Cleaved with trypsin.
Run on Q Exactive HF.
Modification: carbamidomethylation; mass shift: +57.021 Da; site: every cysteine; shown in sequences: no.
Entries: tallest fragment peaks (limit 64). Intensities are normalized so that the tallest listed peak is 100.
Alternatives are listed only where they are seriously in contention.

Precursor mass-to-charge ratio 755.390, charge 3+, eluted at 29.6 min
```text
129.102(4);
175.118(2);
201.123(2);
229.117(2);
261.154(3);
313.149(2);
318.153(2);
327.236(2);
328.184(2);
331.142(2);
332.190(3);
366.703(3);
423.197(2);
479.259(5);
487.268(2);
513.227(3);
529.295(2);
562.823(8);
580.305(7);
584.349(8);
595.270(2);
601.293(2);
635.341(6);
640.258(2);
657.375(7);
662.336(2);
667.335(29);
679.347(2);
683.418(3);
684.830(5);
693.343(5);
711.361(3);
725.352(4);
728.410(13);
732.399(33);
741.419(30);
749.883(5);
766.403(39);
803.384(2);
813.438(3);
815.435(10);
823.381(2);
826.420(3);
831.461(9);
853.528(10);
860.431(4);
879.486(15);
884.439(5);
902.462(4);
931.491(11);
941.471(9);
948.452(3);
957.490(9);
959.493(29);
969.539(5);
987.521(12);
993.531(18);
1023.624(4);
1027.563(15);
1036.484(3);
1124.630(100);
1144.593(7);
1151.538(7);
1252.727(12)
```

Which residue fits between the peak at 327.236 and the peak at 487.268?
gap=160.032; residue=cysteine (C) with carbamidomethylation; residue mass=160.031

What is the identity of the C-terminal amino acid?
It is lysine (K).

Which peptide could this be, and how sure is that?
KVVCGLASSGPSQNLVSTFANK
Reliability: 99%

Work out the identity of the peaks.
261.154 = y2, 332.190 = y3, 479.259 = y4, 580.305 = y5, 667.335 = y6, 766.403 = y7, 879.486 = y8, 993.531 = y9, 327.236 = b3, 487.268 = b4, 657.375 = b6, 728.410 = b7, 815.435 = b8, 902.462 = b9, 959.493 = b10, 693.343 = b14^2, 749.883 = b15^2, 129.102 = y1-H2O, 941.471 = b10-H2O, 684.830 = b14-NH3^2, 931.491 = a10, 313.149 = PSQ internal, 331.142 = CGL internal

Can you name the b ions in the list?
b3, b4, b6, b7, b8, b9, b10, b14 and b15.

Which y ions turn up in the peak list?
y2, y3, y4, y5, y6, y7, y8 and y9.

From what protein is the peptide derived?
Uncharacterized protein (PPAR00522_LOCUS3193, A0A7S0UQX3, Polytomella parva), residues 67 to 88.